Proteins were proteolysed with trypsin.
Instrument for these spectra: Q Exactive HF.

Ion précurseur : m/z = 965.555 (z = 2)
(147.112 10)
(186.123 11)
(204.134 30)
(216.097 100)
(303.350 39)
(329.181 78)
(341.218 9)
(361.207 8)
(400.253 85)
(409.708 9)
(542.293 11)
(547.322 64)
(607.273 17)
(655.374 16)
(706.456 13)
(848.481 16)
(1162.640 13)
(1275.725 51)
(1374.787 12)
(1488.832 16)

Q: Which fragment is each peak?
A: 147.112 -> y1 +K, 204.134 -> y2 +G, 400.253 -> y4 +PV, 547.322 -> y5 +F, 848.481 -> y8 +STI, 1162.640 -> y11 +SQV, 1275.725 -> y12 +L, 1374.787 -> y13 +V, 1488.832 -> y14 +N, 216.097 -> b2 +SQ, 329.181 -> b3 +L, 655.374 -> b6 +INV, 186.123 -> y2-H2O, 341.218 -> internal-LIN

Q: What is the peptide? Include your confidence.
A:
1. SQLINVLSQVSTIFPVGK, probability 0.99

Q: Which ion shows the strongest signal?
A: For m/z 216.097, the assignment is b2: the first 2 residues (SQ), charge 1+.

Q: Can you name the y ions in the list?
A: y1, y2, y4, y5, y8, y11, y12, y13 and y14.